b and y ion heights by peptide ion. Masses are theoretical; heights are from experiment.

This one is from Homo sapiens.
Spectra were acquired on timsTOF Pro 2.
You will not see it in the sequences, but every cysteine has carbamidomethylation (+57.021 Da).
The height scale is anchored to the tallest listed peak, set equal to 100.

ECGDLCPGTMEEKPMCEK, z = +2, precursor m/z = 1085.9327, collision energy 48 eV
462.129 [76.7%][b4] 567.227 [93.3%][y4] 664.279 [100.0%][y5] 735.244 [98.3%][b6]
792.374 [93.3%][y6] 1436.622 [93.3%][y12]

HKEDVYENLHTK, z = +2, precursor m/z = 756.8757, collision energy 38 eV
248.160 [69.3%][y2] 385.219 [100.0%][y3] 395.204 [58.4%][b3] 498.303 [82.5%][y4]
510.231 [57.7%][b4] 612.346 [49.6%][y5] 901.405 [35.0%][b7] 904.452 [40.1%][y7]
1015.448 [59.9%][b8] 1247.590 [68.6%][y10] 1265.591 [33.6%][b10]

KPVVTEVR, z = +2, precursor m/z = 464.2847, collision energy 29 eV
325.223 [40.6%][b3] 403.230 [39.2%][y3] 504.278 [40.9%][y4] 603.346 [51.4%][y5]
702.414 [49.0%][y6] 799.467 [100.0%][y7]

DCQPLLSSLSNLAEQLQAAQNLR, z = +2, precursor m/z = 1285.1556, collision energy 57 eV
614.260 [100.0%][b5] 672.379 [52.8%][y6] 727.344 [36.8%][b6] 800.437 [40.0%][y7]
1170.623 [44.8%][y10]

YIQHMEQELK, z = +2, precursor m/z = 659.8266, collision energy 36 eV
389.239 [34.2%][y3] 405.213 [100.0%][b3] 517.298 [51.7%][y4] 542.272 [66.4%][b4]
646.341 [57.6%][y5] 673.313 [44.4%][b5] 777.381 [43.9%][y6] 802.355 [31.2%][b6]
914.440 [40.0%][y7] 930.414 [25.4%][b7] 1042.499 [43.4%][y8] 1059.456 [36.6%][b8]
1172.541 [52.2%][b9]

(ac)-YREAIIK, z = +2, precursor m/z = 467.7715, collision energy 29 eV
362.182 [56.1%][b2] 373.281 [56.5%][y3] 444.318 [57.4%][y4] 491.225 [100.0%][b3]
562.262 [36.5%][b4] 573.361 [28.3%][y5] 675.346 [34.8%][b5] 788.430 [28.7%][b6]

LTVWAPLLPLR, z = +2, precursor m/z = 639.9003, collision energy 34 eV
314.207 [38.3%][b3] 385.256 [26.9%][y3] 498.340 [26.1%][y4] 500.287 [29.5%][b4]
571.324 [25.5%][b5] 611.424 [12.2%][y5] 708.477 [100.0%][y6] 779.514 [43.9%][y7]
965.593 [24.5%][y8] 1064.661 [21.8%][y9] 1165.709 [16.8%][y10]

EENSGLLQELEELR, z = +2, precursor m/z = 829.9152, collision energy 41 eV
373.135 [19.9%][b3] 417.246 [16.3%][y3] 517.189 [19.6%][b5] 546.288 [76.1%][y4]
630.273 [46.5%][b6] 659.372 [50.5%][y5] 743.357 [33.5%][b7] 788.415 [81.1%][y6]
871.416 [59.1%][b8] 916.473 [100.0%][y7] 1000.458 [28.9%][b9] 1029.557 [32.6%][y8]
1113.542 [20.9%][b10] 1142.642 [19.6%][y9] 1199.663 [35.5%][y10] 1286.695 [18.6%][y11]
1400.738 [42.8%][y12]

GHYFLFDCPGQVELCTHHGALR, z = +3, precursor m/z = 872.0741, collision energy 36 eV
358.151 [52.8%][b3] 505.219 [100.0%][b4] 553.320 [63.5%][y5] 775.840 [38.4%][b13^2]
925.425 [51.6%][y16^2] 998.959 [93.1%][y17^2] 1055.501 [72.3%][y18^2] 1099.980 [73.6%][b18^2]
1129.036 [52.2%][y19^2] 1210.567 [37.7%][y20^2]

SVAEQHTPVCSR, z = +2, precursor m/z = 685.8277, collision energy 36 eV
618.303 [58.2%][y5] 719.350 [100.0%][y6] 856.409 [14.6%][y7] 949.474 [63.0%][b9]
1184.548 [48.5%][y10]